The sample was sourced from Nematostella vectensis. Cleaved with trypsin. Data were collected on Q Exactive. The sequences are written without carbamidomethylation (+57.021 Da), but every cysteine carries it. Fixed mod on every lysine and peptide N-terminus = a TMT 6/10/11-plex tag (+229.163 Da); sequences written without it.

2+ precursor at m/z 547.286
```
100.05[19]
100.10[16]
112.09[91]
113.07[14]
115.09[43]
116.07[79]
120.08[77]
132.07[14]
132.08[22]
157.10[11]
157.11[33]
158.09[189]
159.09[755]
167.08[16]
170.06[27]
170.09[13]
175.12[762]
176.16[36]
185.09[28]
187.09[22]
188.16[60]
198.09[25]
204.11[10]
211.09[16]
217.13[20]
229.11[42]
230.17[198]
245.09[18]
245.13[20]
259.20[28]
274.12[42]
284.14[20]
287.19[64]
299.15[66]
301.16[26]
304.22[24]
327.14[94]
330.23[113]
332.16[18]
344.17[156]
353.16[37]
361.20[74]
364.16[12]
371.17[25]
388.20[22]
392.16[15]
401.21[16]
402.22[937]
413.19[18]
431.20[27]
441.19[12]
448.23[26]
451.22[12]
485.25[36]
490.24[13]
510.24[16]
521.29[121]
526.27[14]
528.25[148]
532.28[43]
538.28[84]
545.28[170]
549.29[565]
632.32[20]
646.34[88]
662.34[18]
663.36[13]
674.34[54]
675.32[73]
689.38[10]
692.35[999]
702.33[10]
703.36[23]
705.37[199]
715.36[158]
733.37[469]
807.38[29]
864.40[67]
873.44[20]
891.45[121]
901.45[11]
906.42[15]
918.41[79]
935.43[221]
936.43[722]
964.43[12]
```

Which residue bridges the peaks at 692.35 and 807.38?
Observed difference: 115.03. Matching residue: aspartate (D). Residue mass: 115.03.

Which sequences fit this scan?
GDFPSWR
Confidence: very strong, 99%

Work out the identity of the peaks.
112.09: imm. R-NH3
120.08: imm. F
157.10: int. PS-CO
157.11: y1-H2O
158.09: y1-NH3
159.09: imm. W
167.08: int. PS-H2O
175.12: y1
185.09: int. PS
217.13: int. FP-CO
230.17: tag ion
245.13: int. FP
259.20: a1
274.12: int. SW
287.19: b1
332.16: int. FPS
344.17: y2-NH3
353.16: int. PSW-H2O
361.20: y2
371.17: int. PSW
402.22: b2
431.20: y3-NH3
448.23: y3
521.29: a3
528.25: y4-NH3
538.28: prec-H2O++
545.28: y4
549.29: b3
646.34: b4
674.34: y5-H2O
675.32: y5-NH3
692.35: y5
705.37: a5
715.36: b5-H2O
733.37: b5
807.38: y6

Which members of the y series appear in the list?
y1, y2, y3, y4, y5 and y6.